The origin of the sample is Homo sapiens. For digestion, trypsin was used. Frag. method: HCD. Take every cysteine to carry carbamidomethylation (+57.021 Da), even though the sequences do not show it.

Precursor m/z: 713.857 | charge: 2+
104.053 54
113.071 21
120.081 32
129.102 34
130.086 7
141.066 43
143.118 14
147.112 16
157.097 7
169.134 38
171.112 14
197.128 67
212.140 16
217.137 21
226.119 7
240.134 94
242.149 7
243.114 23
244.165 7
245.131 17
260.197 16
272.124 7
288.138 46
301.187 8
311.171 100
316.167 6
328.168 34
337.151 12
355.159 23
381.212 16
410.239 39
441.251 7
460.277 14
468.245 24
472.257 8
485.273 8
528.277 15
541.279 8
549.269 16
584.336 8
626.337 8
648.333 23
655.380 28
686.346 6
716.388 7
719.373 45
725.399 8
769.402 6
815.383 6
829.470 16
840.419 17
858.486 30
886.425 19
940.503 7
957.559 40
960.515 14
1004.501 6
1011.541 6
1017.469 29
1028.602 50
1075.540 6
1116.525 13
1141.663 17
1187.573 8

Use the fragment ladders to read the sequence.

The neutral mass of the precursor (m/z 713.857, 2+) is 1425.699 Da.

The y ions, taken from the C-terminus, build up from water plus a proton (19.018):
y1 147.112: +128.094 = K
y3 381.212: +234.100 = a gap, perhaps A + Y, or F + S, or H + P
y4 528.277: +147.065 = F
y6 686.346: +158.069 = a gap, perhaps A + S, or G + T
y7 815.383: +129.037 = E
y8 886.425: +71.042 = A
y9 1017.469: +131.044 = M
y11 1187.573: +170.104 = a gap, perhaps A + V, or G + L/I
From the last y ion to the whole peptide (MH+): 239.13 = a gap, left open

b ladder as read from the N-terminus, with a proton (1.007) as the base:
b1 141.066: +140.059 = P with the terminal +43.01
b2 240.134: +99.068 = V
b3 311.171: +71.037 = A
b4 410.239: +99.068 = V
b5 541.279: +131.040 = M

So far the sequence reads [Carbamyl]-PVAVMAE[158.069]F[234.100]K, with masses in place of the unread parts.

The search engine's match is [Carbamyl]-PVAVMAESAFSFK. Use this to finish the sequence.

Gap 158.069 -> SA (158.069)
Gap 234.100 -> SF (234.100)
Total: 1425.696 Da calculated, 1425.699 Da from the precursor.

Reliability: almost certain, 99%
Annotated peaks:
y1: 147.112
y3: 381.212
y4: 528.277
y6: 686.346
y7: 815.383
y8: 886.425
y9: 1017.469
y11: 1187.573
b1: 141.066
b2: 240.134
b3: 311.171
b4: 410.239
b5: 541.279
y1-H2O: 129.102
y1-NH3: 130.086
a1: 113.071
a2: 212.140
immonium M: 104.053
immonium F: 120.081